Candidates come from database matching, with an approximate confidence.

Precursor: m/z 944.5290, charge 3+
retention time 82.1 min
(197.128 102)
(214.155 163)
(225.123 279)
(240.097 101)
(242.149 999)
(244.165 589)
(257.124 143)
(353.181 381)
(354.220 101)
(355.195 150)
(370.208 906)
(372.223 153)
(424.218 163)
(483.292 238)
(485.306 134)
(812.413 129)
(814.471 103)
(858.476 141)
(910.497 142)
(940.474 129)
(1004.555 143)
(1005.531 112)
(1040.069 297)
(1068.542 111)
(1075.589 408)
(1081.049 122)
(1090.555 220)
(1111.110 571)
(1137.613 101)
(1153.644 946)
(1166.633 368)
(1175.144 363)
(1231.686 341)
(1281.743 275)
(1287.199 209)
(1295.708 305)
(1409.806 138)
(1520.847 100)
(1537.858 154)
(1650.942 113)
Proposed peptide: LQQLQAAADELLQQKPELSEIIQPK, probability 0.90
PTMs: none; Molecular formula: C125H211N33O41; Backbone bonds with an ion: 17 of 24; Measured neutral mass: 2830.565 Da; Residues whose order the peaks leave open: L1-Q2, D9-E10, P16-L18, S19-I21, P24-K25
Matched peaks: 244.17 (y_2), 372.22 (y_3), 485.31 (y_4), 814.47 (y_7), 1153.64 (y_10), 1281.74 (y_11), 1409.81 (y_12), 1537.86 (y_13), 1650.94 (y_14), 1004.56 (y_17^2+), 1040.07 (y_18^2+), 1075.59 (y_19^2+), 1111.11 (y_20^2+), 1175.14 (y_21^2+), 1231.69 (y_22^2+), 1295.71 (y_23^2+), 242.15 (b_2), 370.21 (b_3), 483.29 (b_4), 1068.54 (b_10), 355.20 (y_3-NH3), 1520.85 (y_13-NH3), 1166.63 (y_21-NH3^2+), 1287.20 (y_23-NH3^2+), 225.12 (b_2-NH3), 353.18 (b_3-NH3), 214.16 (a_2), 257.12 (int QQ)

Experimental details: Organism(s): Nasonia vitripennis. Peptides were generated by digestion with trypsin. Spectrometer: Q Exactive HF.